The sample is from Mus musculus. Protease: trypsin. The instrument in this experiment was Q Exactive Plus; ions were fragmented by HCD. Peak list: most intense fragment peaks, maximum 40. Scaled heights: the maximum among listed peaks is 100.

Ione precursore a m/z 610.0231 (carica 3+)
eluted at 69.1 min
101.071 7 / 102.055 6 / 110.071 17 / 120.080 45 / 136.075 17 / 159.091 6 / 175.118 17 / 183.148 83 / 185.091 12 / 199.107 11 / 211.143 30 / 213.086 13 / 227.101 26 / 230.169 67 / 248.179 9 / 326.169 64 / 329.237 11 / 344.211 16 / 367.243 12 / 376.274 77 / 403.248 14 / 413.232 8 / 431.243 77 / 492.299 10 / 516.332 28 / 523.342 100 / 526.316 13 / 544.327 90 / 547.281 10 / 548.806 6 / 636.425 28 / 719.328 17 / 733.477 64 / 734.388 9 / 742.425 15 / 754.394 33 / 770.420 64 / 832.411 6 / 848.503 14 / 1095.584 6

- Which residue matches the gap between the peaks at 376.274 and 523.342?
  Measured gap 147.068 versus residue mass 147.068: a match to phenylalanine (F).

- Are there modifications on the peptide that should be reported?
  Yes. To be listed: a TMT 6/10/11-plex tag on the N-terminus and a TMT 6/10/11-plex tag on K12.

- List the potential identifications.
  [TMT6plex]-NSIPEPIDPLFK[TMT6plex]
ID confidence: high

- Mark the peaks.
  376.274 -> y1; 523.342 -> y2; 636.425 -> y3; 733.477 -> y4; 367.243 -> y4^2+; 848.503 -> y5; 344.211 -> b1; 431.243 -> b2; 544.327 -> b3; 770.420 -> b5; 1095.584 -> b8; 413.232 -> b2-H2O; 526.316 -> b3-H2O; 403.248 -> a2; 516.332 -> a3; 742.425 -> a5; 183.148 -> IP-CO internal; 185.091 -> DP-CO internal; 199.107 -> PE-CO internal; 211.143 -> IP internal; 213.086 -> DP internal; 227.101 -> PE internal; 326.169 -> PID internal; 102.055 -> E immonium; 120.080 -> F immonium; 230.169 -> cleaved tag

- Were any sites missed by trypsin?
  There are none.

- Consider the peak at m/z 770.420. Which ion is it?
  Assignment for m/z 770.420: b5, i.e. the first 5 residues (NSIPE), charge 1+.